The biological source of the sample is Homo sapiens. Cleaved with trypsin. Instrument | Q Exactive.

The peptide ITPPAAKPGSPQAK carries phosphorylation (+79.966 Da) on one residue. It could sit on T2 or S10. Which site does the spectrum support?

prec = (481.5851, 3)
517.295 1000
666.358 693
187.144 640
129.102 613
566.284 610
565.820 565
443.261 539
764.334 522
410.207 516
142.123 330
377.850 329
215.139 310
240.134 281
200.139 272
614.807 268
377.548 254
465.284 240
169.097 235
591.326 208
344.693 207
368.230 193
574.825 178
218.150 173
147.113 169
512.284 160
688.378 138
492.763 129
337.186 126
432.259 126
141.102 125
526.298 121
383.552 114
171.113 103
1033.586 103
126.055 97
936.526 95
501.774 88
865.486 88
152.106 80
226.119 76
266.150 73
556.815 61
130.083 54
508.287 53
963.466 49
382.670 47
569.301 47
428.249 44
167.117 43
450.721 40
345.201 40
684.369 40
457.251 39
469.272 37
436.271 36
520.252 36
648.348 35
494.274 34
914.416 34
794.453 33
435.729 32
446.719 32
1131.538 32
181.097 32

It is S10, and not T2, that fits b_2 at 215.139, y_11++ at 566.284 and y_7 at 764.334. The modification is placed on S10, which gives ITPPAAKPGS[Phospho]PQAK.

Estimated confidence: confident
Ions assigned: 129.102 is y_1-H2O | 141.102 is internal-PA-CO | 147.113 is y_1 | 169.097 is internal-PA | 187.144 is a_2 | 200.139 is y_2-H2O | 215.139 is b_2 | 218.150 is y_2 | 226.119 is internal-PQ | 240.134 is internal-PAA | 266.150 is internal-PPA | 337.186 is internal-PPAA | 368.230 is internal-PAAK | 382.670 is y_7++ | 410.207 is y_12+++ | 443.261 is y_4 | 446.719 is y_8++ | 465.284 is internal-PPAAK | 512.284 is y_5-H3PO4 | 517.295 is y_11-H3PO4++ | 565.820 is y_12-H3PO4++ | 566.284 is y_11++ | 569.301 is y_6-H3PO4 | 614.807 is y_12++ | 666.358 is y_7-H3PO4 | 764.334 is y_7 | 794.453 is y_8-H3PO4 | 865.486 is y_9-H3PO4 | 936.526 is y_10-H3PO4 | 963.466 is y_9 | 1033.586 is y_11-H3PO4